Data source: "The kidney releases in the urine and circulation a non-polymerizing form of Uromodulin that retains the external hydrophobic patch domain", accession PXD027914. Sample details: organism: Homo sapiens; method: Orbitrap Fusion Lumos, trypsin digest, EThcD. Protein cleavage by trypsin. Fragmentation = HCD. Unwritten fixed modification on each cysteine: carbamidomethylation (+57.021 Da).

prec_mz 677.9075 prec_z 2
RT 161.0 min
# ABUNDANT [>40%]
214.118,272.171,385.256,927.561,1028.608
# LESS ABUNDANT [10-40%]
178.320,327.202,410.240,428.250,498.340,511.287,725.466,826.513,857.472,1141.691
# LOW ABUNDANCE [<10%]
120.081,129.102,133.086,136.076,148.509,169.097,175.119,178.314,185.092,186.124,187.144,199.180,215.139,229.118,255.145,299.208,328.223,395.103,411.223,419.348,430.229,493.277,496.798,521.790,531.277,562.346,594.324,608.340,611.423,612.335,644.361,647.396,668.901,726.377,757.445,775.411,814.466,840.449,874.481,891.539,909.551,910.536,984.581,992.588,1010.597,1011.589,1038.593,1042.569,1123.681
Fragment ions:
175.119: y1
272.171: y2
385.256: y3
498.340: y4
611.423: y5
725.466: y6
826.513: y7
927.561: y8
1028.608: y9
1141.691: y10
214.118: b2
327.202: b3
428.250: b4
857.472: b8
255.145: y2-NH3
909.551: y8-H2O
910.536: y8-NH3
1010.597: y9-H2O
1011.589: y9-NH3
1123.681: y10-H2O
562.346: y10-H2O^2+
410.240: b4-H2O
511.287: b5-H2O
612.335: b6-H2O
726.377: b7-H2O
840.449: b8-NH3
186.124: a2
299.208: a3
668.901: parent-H2O^2+
187.144: int(LT-CO)
215.139: int(LT)
328.223: int(LLT)
430.229: int(TTNL)
Peptide matches: {"(+43.01)-GLLTTTNLLLPR": "85%"}
Formula: C60H107N17O18 | Calculated mass: 1353.7980 Da | Mass error: +1.8 ppm | Explained intensity: 85% | Bonds covered: 10 of 11 | Order not shown by the fragments: G1-L2